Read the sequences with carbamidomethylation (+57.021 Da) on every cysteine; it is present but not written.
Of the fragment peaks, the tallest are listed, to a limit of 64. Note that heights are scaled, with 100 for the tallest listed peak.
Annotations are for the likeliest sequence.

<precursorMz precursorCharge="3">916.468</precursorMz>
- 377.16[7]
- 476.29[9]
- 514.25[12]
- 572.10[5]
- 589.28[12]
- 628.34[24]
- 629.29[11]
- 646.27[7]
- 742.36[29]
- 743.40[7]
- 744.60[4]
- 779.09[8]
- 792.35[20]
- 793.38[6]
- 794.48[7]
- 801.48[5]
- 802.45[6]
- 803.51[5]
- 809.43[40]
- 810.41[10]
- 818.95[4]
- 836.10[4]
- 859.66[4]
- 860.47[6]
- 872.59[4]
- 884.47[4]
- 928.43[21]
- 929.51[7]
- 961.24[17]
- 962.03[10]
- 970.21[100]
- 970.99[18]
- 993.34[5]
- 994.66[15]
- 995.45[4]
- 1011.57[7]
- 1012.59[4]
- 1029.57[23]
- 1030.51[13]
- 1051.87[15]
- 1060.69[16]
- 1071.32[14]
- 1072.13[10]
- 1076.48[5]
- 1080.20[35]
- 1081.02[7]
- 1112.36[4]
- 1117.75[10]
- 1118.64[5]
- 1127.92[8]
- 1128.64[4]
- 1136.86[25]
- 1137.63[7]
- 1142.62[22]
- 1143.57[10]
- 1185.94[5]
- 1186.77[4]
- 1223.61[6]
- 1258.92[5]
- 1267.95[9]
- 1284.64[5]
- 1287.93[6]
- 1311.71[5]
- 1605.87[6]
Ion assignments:
y4 514.25
y5 628.34
y6 742.36
y7 928.43
y8 1029.57
y9 1142.62
y14^2 779.09
y18^2 970.21
y20^2 1080.20
y21^2 1136.86
y23^2 1267.95
b3 377.16
b4 476.29
b5 589.28
b6 646.27
b7 809.43
b10 1076.48
b16 1605.87
b20^2 1060.69
b21^2 1117.75
y8-18 1011.57
y10-18 1223.61
y11-17 1311.71
b7-17 792.35
b16-18^2 794.48
b19-18^2 994.66
y19^2 or b20-18^2 1051.87
y6 M+1 743.40
b7-17 M+1 793.38
b7 M+1 810.41
y7 M+1 929.51
y8-18 M+1 1012.59
y8 M+1 1030.51
y9 M+1 1143.57
Peptide: NVYVLGYPGIDGGNSVLTWNNPIER
Conf.: 99%
Alternative assignments: n/a
Calculated mass: 2746.3715 Da
Bond coverage: 14 of 24
Protein: DUF31 domain-containing protein (mhp650, Q5ZZQ7)
Position in protein: 417-441
Organism: Mesomycoplasma hyopneumoniae
Measured neutral mass: 2746.382 Da
Residues the ladder does not order: N1-V2, P8-I10, G12-V16, P22-R25

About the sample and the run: The study's record names Mesomycoplasma hyopneumoniae 232 and Mycoplasma feriruminatoris. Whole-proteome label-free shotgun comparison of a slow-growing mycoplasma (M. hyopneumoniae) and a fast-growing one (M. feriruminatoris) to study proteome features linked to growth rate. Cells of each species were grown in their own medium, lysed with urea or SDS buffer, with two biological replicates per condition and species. Sample conditions: strain: 232; material: cells; medium: Hayflick medium without glucose with 0.5% sodium pyruvate; time: 48 h growth. Proteolytic enzyme: trypsin. Acquired on LTQ Orbitrap Velos with CID. Fragment tolerance: 0.5 m/z.